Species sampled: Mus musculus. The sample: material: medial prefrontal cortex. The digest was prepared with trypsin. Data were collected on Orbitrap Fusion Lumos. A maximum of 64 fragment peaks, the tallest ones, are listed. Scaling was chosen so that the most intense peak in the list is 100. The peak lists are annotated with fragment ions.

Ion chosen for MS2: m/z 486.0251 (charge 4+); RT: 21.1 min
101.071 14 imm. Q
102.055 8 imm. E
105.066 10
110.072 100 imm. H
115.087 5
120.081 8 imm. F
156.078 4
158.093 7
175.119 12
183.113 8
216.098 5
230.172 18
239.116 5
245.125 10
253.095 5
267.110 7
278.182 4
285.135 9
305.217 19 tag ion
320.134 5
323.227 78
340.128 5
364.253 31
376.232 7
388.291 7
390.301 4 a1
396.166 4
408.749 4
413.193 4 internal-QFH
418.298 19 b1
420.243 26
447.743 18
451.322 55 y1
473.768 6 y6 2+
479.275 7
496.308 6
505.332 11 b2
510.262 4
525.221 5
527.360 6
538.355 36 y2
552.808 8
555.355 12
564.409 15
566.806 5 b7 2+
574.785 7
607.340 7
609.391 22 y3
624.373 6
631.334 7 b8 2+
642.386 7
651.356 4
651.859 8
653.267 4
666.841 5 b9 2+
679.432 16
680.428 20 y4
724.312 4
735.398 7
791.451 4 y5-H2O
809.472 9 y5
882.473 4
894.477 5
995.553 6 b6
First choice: (tmtpro)-LSSQQFHEAASK(tmtpro) (0.99)
Molecular formula: C73[13C]14H139N19[15N]4O26; Monoisotopic mass: 1940.0613 Da; Share of listed intensity explained: 45%; Cleavages seen: 8 of 11; Protein: MICOS complex subunit Mic25 (Chchd6, Q91VN4); Species: Mus musculus; Order not shown by the fragments: S3-F6